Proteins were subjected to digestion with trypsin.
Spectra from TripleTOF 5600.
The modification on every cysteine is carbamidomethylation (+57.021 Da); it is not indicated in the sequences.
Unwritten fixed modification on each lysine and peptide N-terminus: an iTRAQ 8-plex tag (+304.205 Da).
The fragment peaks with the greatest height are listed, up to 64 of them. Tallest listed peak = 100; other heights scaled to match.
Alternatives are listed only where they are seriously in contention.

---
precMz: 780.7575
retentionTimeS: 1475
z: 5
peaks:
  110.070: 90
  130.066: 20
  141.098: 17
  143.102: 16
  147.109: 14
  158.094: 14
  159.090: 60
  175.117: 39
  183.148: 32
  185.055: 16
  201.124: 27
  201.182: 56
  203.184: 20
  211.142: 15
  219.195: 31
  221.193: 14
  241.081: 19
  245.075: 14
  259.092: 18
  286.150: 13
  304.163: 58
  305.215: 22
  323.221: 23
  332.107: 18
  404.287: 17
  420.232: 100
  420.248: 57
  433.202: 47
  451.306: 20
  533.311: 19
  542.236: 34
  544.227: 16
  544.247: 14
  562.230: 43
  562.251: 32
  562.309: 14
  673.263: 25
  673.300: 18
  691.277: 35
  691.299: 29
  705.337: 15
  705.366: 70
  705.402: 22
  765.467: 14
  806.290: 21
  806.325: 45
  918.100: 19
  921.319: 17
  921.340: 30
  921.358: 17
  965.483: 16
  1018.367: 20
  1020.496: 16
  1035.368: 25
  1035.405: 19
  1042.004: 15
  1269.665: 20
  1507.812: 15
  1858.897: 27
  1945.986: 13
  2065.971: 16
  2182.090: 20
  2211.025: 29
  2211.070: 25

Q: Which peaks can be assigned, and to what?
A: 420.23 b1; 110.07 immonium H; 705.37 b4; 159.09 immonium W; 304.16 y2; 433.20 y3; 806.33 y6; 175.12 y1; 562.25 y4; 183.15 int PL-CO; 921.34 y7; 691.30 y5; 1858.90 b13; 201.12 int LS; 2211.07 b16; 1035.37 y8; 1018.37 y8-NH3; 918.10 b21+++; 241.08 int EE-H2O; 259.09 int EE; 332.11 int SED; 544.23 y4-H2O; 1020.50 b6; 2065.97 b15-NH3; 1042.00 b15++; 211.14 int PL; 158.09 y1-NH3; 245.08 int ED; 1945.99 b14; 286.15 y2-H2O

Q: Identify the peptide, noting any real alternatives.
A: DIGDWEDTQRPLQSHQPLSEDLNDDEEEER - secure

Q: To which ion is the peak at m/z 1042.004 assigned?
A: The m/z 1042.004 peak is b15++, meaning the first 15 residues (DIGDWEDTQRPLQSH), charge 2+.

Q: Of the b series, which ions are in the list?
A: b1, b4, b6, b13, b14, b15, b16 and b21.

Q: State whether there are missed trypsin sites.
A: None were missed.

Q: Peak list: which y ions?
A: y1, y2, y3, y4, y5, y6, y7 and y8.